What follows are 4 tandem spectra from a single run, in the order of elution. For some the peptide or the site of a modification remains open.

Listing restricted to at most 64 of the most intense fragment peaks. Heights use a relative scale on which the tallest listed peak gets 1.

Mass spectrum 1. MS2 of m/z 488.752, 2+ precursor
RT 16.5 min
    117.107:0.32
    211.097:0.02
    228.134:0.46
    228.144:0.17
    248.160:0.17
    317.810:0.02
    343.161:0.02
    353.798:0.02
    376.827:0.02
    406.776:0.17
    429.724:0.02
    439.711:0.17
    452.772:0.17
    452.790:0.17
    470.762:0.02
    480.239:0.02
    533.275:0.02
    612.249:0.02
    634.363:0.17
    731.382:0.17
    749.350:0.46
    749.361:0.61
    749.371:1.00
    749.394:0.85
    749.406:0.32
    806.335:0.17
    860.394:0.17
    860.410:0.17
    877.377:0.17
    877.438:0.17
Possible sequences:
1. VQDTGLDTK (high, 95%)
Stretches of unproven order: T4-D7, T8-K9
Peak labels:
mz,ion
228.134,b2
248.160,y2
343.161,b3
480.239,parent-NH3²⁺
749.371,y7
860.394,y8-NH3
877.438,y8

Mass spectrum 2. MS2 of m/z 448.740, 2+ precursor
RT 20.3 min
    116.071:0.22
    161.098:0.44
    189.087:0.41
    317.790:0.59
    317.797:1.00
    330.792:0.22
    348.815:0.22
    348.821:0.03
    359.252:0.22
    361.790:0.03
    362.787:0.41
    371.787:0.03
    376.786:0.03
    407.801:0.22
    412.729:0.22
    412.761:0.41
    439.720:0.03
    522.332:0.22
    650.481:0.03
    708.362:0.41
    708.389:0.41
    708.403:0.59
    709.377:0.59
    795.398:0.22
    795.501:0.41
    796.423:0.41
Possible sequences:
1. TSGEYLVK (high, 85%)
2. something unlisted (very low, 15%)
Stretches of unproven order: G3-E4, L6-K8
Peak labels:
mz,ion
161.098,a2
189.087,b2
359.252,y3
439.720,parent-H2O²⁺
522.332,y4
708.389,y6
795.398,y7

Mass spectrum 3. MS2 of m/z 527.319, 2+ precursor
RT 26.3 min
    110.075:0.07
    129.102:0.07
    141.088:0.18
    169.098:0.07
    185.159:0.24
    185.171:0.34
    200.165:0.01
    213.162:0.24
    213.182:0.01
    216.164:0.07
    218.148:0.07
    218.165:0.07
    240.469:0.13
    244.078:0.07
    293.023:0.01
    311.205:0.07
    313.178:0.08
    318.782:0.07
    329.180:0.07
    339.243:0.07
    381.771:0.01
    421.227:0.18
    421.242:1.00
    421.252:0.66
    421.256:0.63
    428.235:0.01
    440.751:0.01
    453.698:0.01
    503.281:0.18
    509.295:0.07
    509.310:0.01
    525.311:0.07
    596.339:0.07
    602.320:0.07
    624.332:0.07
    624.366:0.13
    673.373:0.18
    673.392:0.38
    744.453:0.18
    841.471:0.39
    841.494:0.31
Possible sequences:
1. LVPAAVAVDAK (high, 85%)
2. something unlisted (very low, 15%)
Stretches of unproven order: L1-V2, A5-V6, A7-D9, A10-K11
Peak labels:
mz,ion
129.102,y1-H2O
169.098,int PA
185.171,a2
213.162,b2
218.148,y2
421.242,y9²⁺
503.281,y5
509.310,int PAAVAV
673.392,y7
744.453,y8
841.471,y9

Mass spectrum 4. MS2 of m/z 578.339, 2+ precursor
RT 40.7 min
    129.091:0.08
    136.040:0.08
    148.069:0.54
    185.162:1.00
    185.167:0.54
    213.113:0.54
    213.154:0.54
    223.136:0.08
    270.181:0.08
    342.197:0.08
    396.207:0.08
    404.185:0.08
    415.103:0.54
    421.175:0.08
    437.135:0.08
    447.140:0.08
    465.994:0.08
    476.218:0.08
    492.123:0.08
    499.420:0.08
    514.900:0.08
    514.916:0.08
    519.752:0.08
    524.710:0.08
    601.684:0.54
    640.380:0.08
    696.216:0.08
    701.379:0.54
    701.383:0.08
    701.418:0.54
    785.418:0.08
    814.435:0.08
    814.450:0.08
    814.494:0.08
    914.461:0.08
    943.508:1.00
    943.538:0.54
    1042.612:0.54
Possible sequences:
1. LVEIGNELLR (moderate, 70%)
2. something unlisted (very low, 30%)
Peak labels:
mz,ion
185.167,a2
213.154,b2
342.197,b3
701.383,y6
814.494,y7
943.508,y8
1042.612,y9

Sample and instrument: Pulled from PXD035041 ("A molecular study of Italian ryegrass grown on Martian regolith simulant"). Material from Lolium multiflorum was analysed. Tissues lysed with the PreOmics iST kit and BeatBox homogenizer (high intensity for roots), Bradford quantification, 50 µg protein digested; nanoLC (Eksigent NanoLC-425) coupled to TripleTOF 6600+. Conditions of this sample: material: root. The digest was prepared with trypsin. Analysis was carried out on TripleTOF 6600.